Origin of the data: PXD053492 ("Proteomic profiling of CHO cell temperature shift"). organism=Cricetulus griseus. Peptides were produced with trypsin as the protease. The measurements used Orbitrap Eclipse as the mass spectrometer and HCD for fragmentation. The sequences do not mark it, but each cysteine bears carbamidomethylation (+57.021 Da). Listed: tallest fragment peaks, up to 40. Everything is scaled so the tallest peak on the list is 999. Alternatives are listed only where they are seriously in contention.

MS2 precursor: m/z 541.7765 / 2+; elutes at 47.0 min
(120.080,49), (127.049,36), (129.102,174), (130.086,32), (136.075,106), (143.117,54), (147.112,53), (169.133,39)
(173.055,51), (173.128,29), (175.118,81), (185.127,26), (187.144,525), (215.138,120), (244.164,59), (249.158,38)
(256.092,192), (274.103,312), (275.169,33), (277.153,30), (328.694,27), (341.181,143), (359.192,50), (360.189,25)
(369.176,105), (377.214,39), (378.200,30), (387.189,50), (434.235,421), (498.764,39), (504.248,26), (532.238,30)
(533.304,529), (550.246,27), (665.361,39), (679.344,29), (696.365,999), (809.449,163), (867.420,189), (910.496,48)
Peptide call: GDTLYVGTTR [99%]
Molecular formula: C46H75N13O17 | Calculated mass: 1081.5404 Da | Precursor error: -1.8 ppm | Intensity explained: 79% | Measured neutral mass: 1081.538 Da | Residues the ladder does not order: G1-D2
Ion assignments: {"y1 +R": 175.12, "y3 +TT": 377.21, "y4 +G": 434.24, "y5 +V": 533.30, "y6 +Y": 696.37, "y7 +L": 809.45, "y8 +T": 910.50, "b2 +GD": 173.06, "b3 +T": 274.10, "b4 +L": 387.19, "b5 +Y": 550.25, "y3-NH3": 360.19, "y6-NH3": 679.34, "b3-H2O": 256.09, "b4-H2O": 369.18, "b5-H2O": 532.24, "a4": 359.19, "int TL-CO": 187.14, "int TL": 215.14, "int LY-CO": 249.16, "int LY": 277.15, "int TLY": 378.20, "immonium Y": 136.08}